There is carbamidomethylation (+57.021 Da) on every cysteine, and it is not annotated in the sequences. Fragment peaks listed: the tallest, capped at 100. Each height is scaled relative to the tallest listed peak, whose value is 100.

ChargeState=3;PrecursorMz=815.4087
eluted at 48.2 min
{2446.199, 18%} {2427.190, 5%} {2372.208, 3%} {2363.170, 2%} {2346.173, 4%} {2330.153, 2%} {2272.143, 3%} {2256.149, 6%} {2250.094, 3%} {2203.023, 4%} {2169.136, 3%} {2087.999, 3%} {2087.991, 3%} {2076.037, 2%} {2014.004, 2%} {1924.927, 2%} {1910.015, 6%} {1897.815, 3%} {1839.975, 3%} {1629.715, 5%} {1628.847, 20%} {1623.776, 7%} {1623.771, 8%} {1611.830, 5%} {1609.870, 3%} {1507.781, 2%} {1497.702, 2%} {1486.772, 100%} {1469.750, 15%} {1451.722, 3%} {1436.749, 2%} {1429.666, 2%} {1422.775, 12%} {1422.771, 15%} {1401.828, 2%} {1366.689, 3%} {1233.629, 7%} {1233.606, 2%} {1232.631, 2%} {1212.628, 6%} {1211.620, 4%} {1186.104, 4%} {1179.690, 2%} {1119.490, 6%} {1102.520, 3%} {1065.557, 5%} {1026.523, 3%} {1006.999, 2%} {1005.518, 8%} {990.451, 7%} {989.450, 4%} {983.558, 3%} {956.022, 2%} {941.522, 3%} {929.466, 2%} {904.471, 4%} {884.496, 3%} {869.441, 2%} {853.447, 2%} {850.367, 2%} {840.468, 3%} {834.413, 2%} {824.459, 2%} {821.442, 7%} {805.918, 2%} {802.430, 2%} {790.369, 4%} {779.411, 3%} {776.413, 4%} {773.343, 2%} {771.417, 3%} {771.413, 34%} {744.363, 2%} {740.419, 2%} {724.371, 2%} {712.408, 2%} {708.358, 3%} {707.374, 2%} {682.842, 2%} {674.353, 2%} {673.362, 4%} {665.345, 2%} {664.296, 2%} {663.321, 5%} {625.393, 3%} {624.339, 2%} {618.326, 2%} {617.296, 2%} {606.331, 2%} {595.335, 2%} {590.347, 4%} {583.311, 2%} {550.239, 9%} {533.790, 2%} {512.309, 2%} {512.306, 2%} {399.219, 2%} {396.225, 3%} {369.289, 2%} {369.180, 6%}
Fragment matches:
| m/z | ion |
|---|---|
| 708.358 | b(6) |
| 773.343 | y(6)-NH3 |
| 790.369 | y(6) |
| 821.442 | b(7) |
| 990.451 | y(8) |
| 1065.557 | b(9) |
| 1119.490 | y(9) |
| 1212.628 | b(10) |
| 1436.749 | b(12)-H2O |
| 1507.781 | b(13)-H2O |
| 1623.771 | y(13) |
| 1924.927 | y(16) |
| 2087.991 | y(17) |
| 2203.023 | y(18) |
Proposed peptides:
1. KLDYSTIPFFIEAENEEDKR 0.90
PTMs: none; Chemical formula: C110H166N26O37; Monoisotopic mass: 2443.1907 Da; Error: +5.5 ppm; Matched intensity: 12%; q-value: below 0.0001; Protein's organism: Chryseobacterium nematophagum
Probable co-eluting peptide: IIGIDLGTTNSCVAVMEGKDPVVIPNAEGKR, 4+, precursor 814.18. Ions: b(5) 512.309, b(6) 625.393, y(6) 674.353, y(7) 771.413, y(8) 884.496, y(9) 983.558, y(11) 1179.690, y(18) 1910.015, y(21) 2256.149

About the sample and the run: Sample species: Chryseobacterium nematophagum. Sample details: material: culture supernatant (secreted proteins); time: overnight culture; extract: TCA precipitation. Cleaved with trypsin. The instrument used was timsTOF HT.